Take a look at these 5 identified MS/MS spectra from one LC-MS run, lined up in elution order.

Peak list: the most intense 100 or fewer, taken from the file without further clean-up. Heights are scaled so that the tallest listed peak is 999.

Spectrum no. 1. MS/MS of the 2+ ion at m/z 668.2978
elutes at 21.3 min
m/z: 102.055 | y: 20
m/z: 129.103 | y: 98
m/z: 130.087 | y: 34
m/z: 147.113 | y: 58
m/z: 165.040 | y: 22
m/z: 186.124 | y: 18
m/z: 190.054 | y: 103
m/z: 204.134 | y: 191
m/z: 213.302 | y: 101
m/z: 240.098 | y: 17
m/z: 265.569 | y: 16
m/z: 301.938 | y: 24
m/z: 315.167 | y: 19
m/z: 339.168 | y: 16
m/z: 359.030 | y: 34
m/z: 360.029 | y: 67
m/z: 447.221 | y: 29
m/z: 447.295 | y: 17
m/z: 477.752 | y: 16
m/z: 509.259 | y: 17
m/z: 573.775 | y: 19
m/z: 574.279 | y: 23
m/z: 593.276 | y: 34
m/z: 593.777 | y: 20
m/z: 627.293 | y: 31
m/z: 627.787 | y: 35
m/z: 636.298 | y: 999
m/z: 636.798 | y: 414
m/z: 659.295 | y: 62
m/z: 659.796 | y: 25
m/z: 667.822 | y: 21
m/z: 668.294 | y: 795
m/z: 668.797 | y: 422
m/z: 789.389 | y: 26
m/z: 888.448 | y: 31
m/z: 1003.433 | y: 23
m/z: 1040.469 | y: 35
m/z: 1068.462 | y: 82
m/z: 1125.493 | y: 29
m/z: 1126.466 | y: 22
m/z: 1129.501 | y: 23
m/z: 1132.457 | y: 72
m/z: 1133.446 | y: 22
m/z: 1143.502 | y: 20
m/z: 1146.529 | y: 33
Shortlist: {"(ac)-M(ox)EEVRGENEGK": "high, 99%"}
Annotation: imm E at 102.055; y1-H2O at 129.103; y1-NH3 at 130.087; y1 at 147.113; y2-H2O at 186.124; b1 at 190.054; y2 at 204.134; y3-H2O at 315.167; y4 at 447.221; y9++ at 509.259; y10++ at 573.775; y10++ 13C at 574.279; prec-CH4SO++ at 636.298; prec-CH4SO++ 13C at 636.798; prec-H2O++ at 659.295; prec-H2O++ 13C at 659.796; prec++ at 668.294; prec++ 13C at 668.797; y7 at 789.389; y8 at 888.448; b8 at 1003.433; b9-CH4SO at 1068.462; y10-NH3 at 1129.501; b9 at 1132.457; y10 at 1146.529

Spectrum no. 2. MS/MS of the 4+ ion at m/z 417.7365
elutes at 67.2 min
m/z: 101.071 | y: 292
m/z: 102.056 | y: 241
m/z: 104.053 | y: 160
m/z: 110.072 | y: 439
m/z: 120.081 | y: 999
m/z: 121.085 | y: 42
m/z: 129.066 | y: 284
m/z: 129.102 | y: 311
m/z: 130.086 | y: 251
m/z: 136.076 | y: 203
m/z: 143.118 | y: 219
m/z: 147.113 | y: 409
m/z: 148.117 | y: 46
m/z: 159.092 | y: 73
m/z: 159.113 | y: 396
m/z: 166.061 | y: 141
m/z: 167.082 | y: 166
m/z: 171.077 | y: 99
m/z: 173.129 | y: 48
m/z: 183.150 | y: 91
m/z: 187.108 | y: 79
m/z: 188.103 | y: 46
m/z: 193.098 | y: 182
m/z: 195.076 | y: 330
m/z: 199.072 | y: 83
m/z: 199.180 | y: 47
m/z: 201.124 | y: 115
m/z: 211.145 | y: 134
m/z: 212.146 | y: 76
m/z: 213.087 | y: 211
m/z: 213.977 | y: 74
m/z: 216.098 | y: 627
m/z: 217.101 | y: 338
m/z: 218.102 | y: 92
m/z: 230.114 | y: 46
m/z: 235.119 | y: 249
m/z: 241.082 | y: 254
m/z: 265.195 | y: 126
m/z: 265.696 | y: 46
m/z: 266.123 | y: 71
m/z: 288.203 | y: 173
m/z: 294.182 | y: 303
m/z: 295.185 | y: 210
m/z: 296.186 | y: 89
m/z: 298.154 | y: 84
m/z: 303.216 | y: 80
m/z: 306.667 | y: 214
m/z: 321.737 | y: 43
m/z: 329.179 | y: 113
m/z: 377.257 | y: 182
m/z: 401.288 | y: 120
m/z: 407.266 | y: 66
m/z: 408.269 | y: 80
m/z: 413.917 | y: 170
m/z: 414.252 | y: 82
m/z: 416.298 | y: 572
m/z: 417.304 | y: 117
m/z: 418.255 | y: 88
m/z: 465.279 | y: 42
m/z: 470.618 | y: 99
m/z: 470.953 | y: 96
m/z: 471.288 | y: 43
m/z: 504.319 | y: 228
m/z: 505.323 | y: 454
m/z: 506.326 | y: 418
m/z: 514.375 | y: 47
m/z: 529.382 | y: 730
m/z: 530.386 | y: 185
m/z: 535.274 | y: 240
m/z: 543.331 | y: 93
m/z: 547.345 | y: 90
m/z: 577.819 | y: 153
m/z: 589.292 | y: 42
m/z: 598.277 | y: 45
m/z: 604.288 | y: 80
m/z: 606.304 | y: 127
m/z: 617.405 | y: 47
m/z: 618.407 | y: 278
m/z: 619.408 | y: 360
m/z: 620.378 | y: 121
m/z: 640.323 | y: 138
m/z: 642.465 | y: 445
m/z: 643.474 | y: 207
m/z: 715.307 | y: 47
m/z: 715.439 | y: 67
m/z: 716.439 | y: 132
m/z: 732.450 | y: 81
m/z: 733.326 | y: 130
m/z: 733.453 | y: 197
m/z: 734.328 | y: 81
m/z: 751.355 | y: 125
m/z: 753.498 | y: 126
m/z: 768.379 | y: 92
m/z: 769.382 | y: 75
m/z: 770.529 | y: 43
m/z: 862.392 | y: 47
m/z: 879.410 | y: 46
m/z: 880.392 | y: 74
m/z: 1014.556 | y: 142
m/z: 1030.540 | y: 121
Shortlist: {"EEGIHQGFQLLLRK": "high, 99%"}
Annotation: imm Q at 101.071; a1 at 102.056; imm H at 110.072; imm F at 120.081; imm F 13C at 121.085; y1-H2O at 129.102; y1-NH3 at 130.086; y1 at 147.113; y1 13C at 148.117; b2-H2O at 241.082; y4++ at 265.195; y4++ 13C at 265.696; y2 at 303.216; y5++ at 321.737; y6-NH3++ at 377.257; y10+++ at 413.917; y10+++ 13C at 414.252; y12+++ at 470.618; y12+++ 13C at 470.953; y12+++ 13C2 at 471.288; y4 at 529.382; y4 13C at 530.386; y9-NH3++ at 543.331; y10++ at 620.378; y5 at 642.465; y5 13C at 643.474; b7-H2O at 733.326; b7-H2O 13C at 734.328; y6-NH3 at 753.498; y6 at 770.529; b8-H2O at 880.392

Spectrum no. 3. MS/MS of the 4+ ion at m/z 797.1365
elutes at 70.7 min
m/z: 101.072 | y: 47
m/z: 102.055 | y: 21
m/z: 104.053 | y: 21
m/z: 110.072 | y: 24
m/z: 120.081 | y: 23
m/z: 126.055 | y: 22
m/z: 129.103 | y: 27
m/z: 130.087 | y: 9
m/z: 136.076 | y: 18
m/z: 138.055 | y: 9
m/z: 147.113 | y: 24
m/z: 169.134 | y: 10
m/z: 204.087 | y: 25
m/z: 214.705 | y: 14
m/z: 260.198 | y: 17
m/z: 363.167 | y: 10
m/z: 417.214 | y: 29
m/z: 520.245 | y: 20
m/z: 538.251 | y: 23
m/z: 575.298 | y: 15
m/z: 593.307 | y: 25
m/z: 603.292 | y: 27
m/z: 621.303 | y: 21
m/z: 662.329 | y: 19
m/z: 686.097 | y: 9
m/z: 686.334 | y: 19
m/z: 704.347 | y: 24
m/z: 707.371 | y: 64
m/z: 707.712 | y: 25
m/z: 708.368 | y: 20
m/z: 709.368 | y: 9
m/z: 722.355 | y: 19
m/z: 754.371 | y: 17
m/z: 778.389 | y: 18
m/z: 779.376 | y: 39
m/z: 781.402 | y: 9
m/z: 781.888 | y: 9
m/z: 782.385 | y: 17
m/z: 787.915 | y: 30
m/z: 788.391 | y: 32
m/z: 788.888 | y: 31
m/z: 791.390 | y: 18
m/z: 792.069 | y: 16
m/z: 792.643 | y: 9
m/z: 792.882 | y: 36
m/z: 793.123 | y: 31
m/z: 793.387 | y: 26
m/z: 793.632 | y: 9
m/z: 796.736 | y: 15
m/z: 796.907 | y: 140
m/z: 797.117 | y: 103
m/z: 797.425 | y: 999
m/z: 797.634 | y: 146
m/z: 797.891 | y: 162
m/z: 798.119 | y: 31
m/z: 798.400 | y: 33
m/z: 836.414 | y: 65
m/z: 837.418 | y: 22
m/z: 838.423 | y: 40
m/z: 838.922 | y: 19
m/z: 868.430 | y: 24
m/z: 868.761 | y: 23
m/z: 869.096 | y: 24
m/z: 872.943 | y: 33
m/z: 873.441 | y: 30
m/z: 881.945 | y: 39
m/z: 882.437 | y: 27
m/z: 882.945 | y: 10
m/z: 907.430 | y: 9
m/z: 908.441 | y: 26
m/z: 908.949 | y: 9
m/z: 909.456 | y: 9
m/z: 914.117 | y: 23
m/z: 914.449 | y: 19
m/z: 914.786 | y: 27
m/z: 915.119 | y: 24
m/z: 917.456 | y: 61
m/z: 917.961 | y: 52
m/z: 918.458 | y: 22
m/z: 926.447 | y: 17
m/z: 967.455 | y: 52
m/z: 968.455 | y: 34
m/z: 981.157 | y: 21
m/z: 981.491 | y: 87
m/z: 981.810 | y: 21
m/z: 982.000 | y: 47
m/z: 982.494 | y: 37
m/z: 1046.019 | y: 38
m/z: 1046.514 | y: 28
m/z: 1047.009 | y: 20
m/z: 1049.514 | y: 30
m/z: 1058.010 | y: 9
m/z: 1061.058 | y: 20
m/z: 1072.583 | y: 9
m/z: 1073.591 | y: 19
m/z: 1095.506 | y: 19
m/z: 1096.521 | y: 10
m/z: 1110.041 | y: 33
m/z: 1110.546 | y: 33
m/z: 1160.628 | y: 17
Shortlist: {"SSEAAHGATLPTRGPELSAQEQMEGMLCRK": "high, 99%"}
Annotation: imm Q at 101.072; imm E at 102.055; imm M at 104.053; imm H at 110.072; y1-H2O at 129.103; y1-NH3 at 130.087; y1 at 147.113; y6 at 707.371; y6 13C at 708.368; y6 13C2 at 709.368; y20+++ at 754.371; b16++ at 781.888; b16++ 13C at 782.385; y21+++ at 792.069; prec-H2O++++ at 792.643; prec-NH3++++ at 792.882; y7 at 836.414; y7 13C at 837.418; b17++ at 838.423; b17++ 13C at 838.922; y24+++ at 868.430; y24+++ 13C at 868.761; y24+++ 13C2 at 869.096; b18-H2O++ at 872.943; b18-H2O++ 13C at 873.441; b18++ at 881.945; b10-H2O at 907.430; b19-H2O++ at 908.441; b19-H2O++ 13C at 908.949; b19-H2O++ 13C2 at 909.456; y25+++ at 914.117; y25+++ 13C at 914.449; y25+++ 13C2 at 914.786; y25+++ 13C3 at 915.119; b19++ at 917.456; b19++ 13C at 917.961; b19++ 13C2 at 918.458; y8 at 967.455; y8 13C at 968.455; b20++ at 981.491; b20++ 13C at 982.000; b20++ 13C2 at 982.494; b21++ at 1046.019; b21++ 13C at 1046.514; b21++ 13C2 at 1047.009; y9 at 1095.506; b22++ at 1110.041; b22++ 13C at 1110.546

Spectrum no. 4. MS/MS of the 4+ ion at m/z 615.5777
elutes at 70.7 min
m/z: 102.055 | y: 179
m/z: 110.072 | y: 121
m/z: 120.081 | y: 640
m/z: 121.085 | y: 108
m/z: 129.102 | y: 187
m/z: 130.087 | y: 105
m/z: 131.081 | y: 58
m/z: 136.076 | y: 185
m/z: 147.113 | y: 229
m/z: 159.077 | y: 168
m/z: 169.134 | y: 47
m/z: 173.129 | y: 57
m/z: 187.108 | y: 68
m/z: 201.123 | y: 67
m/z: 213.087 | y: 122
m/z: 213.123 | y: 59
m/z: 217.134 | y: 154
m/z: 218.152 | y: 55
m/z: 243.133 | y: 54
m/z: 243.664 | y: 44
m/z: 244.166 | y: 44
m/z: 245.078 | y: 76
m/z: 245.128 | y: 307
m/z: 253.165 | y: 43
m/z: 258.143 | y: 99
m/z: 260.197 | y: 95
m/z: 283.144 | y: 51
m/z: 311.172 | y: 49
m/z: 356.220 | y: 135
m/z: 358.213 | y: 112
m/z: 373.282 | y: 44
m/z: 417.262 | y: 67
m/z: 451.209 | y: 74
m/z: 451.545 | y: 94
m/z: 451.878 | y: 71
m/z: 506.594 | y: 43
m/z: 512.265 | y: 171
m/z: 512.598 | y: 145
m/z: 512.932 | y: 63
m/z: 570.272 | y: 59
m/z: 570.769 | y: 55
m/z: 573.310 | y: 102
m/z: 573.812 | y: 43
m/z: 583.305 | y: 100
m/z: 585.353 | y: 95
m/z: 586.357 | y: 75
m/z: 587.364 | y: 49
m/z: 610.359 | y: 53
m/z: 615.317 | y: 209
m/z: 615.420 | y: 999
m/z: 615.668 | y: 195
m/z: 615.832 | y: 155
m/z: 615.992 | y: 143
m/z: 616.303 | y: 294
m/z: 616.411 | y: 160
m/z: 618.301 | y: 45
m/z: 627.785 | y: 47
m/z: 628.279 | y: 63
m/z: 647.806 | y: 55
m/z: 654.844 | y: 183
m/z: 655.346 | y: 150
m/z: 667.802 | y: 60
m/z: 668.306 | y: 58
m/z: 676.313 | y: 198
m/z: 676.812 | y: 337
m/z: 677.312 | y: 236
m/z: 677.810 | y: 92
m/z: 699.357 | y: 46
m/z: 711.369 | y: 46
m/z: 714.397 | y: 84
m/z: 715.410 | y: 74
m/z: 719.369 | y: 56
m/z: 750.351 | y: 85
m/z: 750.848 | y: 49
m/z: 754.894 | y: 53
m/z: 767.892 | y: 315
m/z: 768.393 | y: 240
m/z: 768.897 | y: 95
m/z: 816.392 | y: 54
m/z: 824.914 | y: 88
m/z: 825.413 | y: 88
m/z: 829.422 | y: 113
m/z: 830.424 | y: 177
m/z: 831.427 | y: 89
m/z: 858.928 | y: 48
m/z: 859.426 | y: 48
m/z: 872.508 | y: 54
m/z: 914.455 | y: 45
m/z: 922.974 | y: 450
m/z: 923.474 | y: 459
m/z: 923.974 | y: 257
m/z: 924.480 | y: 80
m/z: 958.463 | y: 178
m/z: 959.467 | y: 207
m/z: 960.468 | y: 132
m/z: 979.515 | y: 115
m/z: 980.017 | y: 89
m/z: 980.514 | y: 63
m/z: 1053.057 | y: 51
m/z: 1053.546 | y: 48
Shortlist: {"SAVPFLPVNPEYSATRNQGRQK": "high, 99%"}
Annotation: imm E at 102.055; imm F at 120.081; imm F 13C at 121.085; y1-H2O at 129.102; y1-NH3 at 130.087; a2 at 131.081; imm Y at 136.076; y1 at 147.113; b2 at 159.077; b3 at 258.143; internal PVN at 311.172; internal PFL at 358.213; y13+++ at 512.265; y13+++ 13C at 512.598; y13+++ 13C2 at 512.932; y10++ at 573.310; y10++ 13C at 573.812; y15+++ at 583.305; y11++ at 654.844; y11++ 13C at 655.346; y12++ at 719.369; y13++ at 767.892; y13++ 13C at 768.393; y13++ 13C2 at 768.897; y14-NH3++ at 816.392; y14++ at 824.914; y14++ 13C at 825.413; y16-NH3++ at 914.455; y16++ at 922.974; y16++ 13C at 923.474; y16++ 13C2 at 923.974; y16++ 13C3 at 924.480; y17++ at 979.515; y17++ 13C at 980.017; y17++ 13C2 at 980.514; y18++ at 1053.057
Likely also present: LRFPAEDEFPDLSSHNNHMAK, charge 4, m/z 614.54; its peaks: y2 at 218.152; b3 at 417.262; b5 at 585.353; b6 at 714.397; b7 at 829.422; b8 at 958.463

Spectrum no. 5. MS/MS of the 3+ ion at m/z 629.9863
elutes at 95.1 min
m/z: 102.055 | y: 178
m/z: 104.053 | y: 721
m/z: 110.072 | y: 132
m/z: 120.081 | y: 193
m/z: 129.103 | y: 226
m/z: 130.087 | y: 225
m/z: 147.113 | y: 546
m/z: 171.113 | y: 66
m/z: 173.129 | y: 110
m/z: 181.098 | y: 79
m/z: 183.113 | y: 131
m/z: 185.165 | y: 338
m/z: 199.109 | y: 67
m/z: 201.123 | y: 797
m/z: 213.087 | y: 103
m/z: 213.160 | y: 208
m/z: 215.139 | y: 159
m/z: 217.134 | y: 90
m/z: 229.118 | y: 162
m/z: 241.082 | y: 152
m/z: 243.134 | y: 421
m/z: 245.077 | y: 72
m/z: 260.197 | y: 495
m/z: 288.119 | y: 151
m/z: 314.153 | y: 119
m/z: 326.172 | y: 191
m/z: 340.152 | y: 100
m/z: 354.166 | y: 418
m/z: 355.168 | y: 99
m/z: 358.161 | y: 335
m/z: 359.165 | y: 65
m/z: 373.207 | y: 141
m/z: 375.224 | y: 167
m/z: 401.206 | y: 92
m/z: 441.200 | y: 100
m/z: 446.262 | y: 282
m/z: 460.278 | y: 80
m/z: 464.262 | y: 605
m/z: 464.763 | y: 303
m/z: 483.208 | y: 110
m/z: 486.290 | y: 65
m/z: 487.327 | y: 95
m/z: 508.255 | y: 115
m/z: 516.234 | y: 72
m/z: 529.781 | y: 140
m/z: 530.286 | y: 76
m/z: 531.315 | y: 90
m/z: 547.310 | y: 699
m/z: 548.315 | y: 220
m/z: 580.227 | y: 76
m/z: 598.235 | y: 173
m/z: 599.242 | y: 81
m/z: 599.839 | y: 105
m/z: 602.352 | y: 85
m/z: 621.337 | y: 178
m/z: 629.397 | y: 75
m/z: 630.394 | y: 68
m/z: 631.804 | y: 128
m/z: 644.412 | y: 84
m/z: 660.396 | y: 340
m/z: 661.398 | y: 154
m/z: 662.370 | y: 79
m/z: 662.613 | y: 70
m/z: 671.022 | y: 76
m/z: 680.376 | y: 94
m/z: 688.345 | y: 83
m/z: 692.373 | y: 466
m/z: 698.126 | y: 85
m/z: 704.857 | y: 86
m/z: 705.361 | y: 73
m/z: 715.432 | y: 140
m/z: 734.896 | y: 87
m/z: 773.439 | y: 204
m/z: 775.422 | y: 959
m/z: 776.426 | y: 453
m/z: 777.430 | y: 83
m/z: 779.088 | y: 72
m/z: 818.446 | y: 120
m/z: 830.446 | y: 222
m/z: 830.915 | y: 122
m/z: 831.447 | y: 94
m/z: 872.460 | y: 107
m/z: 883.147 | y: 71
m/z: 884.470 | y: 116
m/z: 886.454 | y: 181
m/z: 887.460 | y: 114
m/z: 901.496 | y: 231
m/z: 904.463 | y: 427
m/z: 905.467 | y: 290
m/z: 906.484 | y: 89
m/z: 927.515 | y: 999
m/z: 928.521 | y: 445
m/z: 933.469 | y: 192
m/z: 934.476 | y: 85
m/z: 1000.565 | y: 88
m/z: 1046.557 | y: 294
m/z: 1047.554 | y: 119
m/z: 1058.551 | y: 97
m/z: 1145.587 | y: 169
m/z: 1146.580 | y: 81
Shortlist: {"DLGNIIHNLCGHDLPEK": "fairly high, 90%"}
Annotation: imm E at 102.055; imm H at 110.072; y1-H2O at 129.103; y1-NH3 at 130.087; y1 at 147.113; a2 at 201.123; b2 at 229.118; y3 at 373.207; y8-NH3++ at 441.200; y4 at 486.290; y11++ at 631.804; y12++ at 688.345
Likely also present: VLLDLDMQAIK, charge 2, m/z 629.86; its peaks: b2 at 213.160; y2 at 260.197; y6 at 705.361; y7 at 818.446; y8 at 933.469; y9 at 1046.557

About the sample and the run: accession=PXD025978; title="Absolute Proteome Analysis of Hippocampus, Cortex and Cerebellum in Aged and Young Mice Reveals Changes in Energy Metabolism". Organism(s): Mus musculus. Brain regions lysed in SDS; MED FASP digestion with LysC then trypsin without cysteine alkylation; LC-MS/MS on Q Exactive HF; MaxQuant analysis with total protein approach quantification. Recorded for this sample: strain: C57BL/10J; extract: SDS lysate, MED FASP LysC and trypsin digest. The protein sample was treated with trypsin for digestion. Fragmentation: HCD; instrument: Q Exactive HF.